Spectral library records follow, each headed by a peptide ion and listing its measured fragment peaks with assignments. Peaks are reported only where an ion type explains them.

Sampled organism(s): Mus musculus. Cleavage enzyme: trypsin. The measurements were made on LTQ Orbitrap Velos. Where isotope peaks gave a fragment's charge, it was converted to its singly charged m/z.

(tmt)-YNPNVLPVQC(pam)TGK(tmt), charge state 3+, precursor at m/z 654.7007
325.191[25%] = PVQ internal
433.302[29%] = y2
507.286[17%] = b2
516.797[22%] = y7 2+
534.351[25%] = y3
708.398[38%] = y4
718.383[39%] = b4
817.449[71%] = b5
836.460[25%] = y5
930.536[100%] = b6
1032.586[37%] = y7
Confidence in the match: 99%

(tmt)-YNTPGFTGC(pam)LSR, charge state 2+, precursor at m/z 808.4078
112.087[7%] = immonium R-NH3
120.081[13%] = immonium F
155.082[5%] = PG internal
158.092[11%] = y1-NH3
175.119[35%] = y1
230.170[100%] = whole tag
245.125[11%] = y2-NH3
262.152[6%] = y2
365.239[31%] = a1
393.235[32%] = b1
479.281[12%] = a2
507.277[41%] = b2
580.330[36%] = a3
608.325[35%] = b3
762.400[21%] = b5
881.469[7%] = a6
909.473[13%] = b6
911.435[10%] = y8
991.470[18%] = y9-NH3
1008.494[94%] = y9
1067.541[16%] = b8
1109.539[11%] = y10
1206.564[7%] = y11-NH3
1223.584[36%] = y11
1241.580[7%] = b9
1615.812[74%] = precursor
Confidence in the match: 99%

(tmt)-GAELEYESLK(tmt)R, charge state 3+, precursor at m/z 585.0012
102.055[1%] = immonium E
136.076[3%] = immonium Y
175.119[4%] = y1
230.171[3%] = whole tag
487.272[2%] = b3
515.354[1%] = y2-NH3
600.356[2%] = b4
715.473[1%] = y4-NH3
729.400[7%] = b5
732.494[3%] = y4
1021.508[1%] = b7
1024.600[3%] = y6
1578.868[4%] = b10
1752.993[100%] = precursor
Confidence in the match: 99%

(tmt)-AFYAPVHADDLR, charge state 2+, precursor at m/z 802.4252
110.071[41%] = immonium H
158.093[5%] = y1-NH3
175.119[32%] = y1
209.104[8%] = HA internal
230.171[45%] = whole tag
271.177[6%] = y2-NH3
273.213[24%] = a1
288.204[100%] = y2
301.208[38%] = b1
324.130[6%] = HAD internal
334.187[7%] = PVH internal
403.231[25%] = y3
405.226[4%] = APVH internal
420.282[12%] = a2
439.158[15%] = HADD internal
448.277[37%] = b2
520.252[4%] = PVHAD internal
583.346[15%] = a3
589.295[4%] = y5
611.341[36%] = b3
635.279[10%] = PVHADD internal
654.384[6%] = a4
682.378[43%] = b4
709.334[4%] = y6-NH3
726.350[7%] = y6
779.435[6%] = b5
850.509[7%] = a6
878.500[24%] = b6
922.478[23%] = y8
993.516[14%] = y9
1156.573[9%] = y10
1303.639[14%] = y11
1316.650[9%] = b10
1603.847[14%] = precursor
Confidence in the match: 99%